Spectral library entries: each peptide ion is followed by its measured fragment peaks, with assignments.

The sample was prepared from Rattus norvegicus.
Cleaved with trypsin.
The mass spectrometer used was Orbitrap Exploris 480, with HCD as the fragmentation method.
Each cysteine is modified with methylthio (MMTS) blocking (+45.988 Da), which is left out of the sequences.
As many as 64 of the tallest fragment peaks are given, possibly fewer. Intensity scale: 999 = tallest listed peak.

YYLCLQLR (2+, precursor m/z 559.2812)
110.071	73	?
120.081	140	?
129.102	100	?
130.087	82	?
136.076	999	imm Y
147.113	202	?
159.092	75	?
173.129	46	?
175.119	135	y1
181.097	64	?
183.149	265	?
199.180	67	?
201.086	65	?
201.105	87	?
201.124	39	?
205.046	128	?
211.144	258	?
229.099	75	?
233.165	64	?
244.164	82	?
246.181	112	?
253.050	173	?
261.160	44	?
263.088	43	?
281.044	220	?
288.203	33	y2
299.139	646	a2
314.171	257	?
324.177	36	?
324.228	68	?
327.133	222	b2
333.192	85	?
342.184	289	?
344.185	34	?
359.264	92	?
385.246	40	?
394.129	95	?
413.239	71	?
416.261	56	y3
440.216	34	b3
491.260	99	?
492.797	120	?
493.299	484	?
502.792	34	?
507.269	177	?
529.344	97	y4
578.304	320	?
604.348	51	?
661.367	370	?
661.499	34	?
662.371	376	?
678.341	463	y5
685.273	32	?
725.370	398	?
774.447	285	?
775.452	464	?
791.426	938	y6
838.456	278	?
887.534	143	?
888.538	346	?
954.486	206	y7
984.592	100	?
985.590	333	?
987.439	155	?
Confidence in the match: near certain

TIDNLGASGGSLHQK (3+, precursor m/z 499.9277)
110.071	114	imm H
120.081	69	?
129.102	215	y1-H2O
130.086	159	y1-NH3
136.076	58	?
143.117	50	?
147.113	373	y1
184.072	48	internal SGG-H2O
187.144	999	a2
199.180	688	?
200.139	65	?
201.124	53	?
202.082	101	internal SGG
215.139	155	b2
218.150	225	?
227.175	173	?
230.077	390	?
251.150	67	?
254.161	134	?
258.145	61	y2-NH3
275.171	60	y2
276.152	51	?
343.160	84	internal IDN
361.153	70	?
363.699	49	y7++
370.158	118	?
378.207	93	?
387.213	47	?
402.734	48	?
407.215	81	y8++
412.231	68	y3
429.700	47	?
435.697	64	?
471.242	89	y10++
481.307	76	?
490.732	57	?
510.255	57	?
517.296	63	?
527.786	72	y11++
593.293	46	?
633.813	47	y13-NH3++
642.322	119	y13++
645.357	123	?
657.289	162	?
669.366	77	y6
670.354	183	?
706.381	58	?
726.386	202	y7
729.294	47	?
755.422	146	?
756.386	251	?
770.375	156	?
771.315	128	?
773.416	595	?
783.434	236	?
813.420	276	y8
826.484	76	?
831.392	52	?
854.473	182	?
884.447	123	?
885.415	115	?
886.516	127	?
895.385	174	?
941.479	286	y10
Confidence in the match: near certain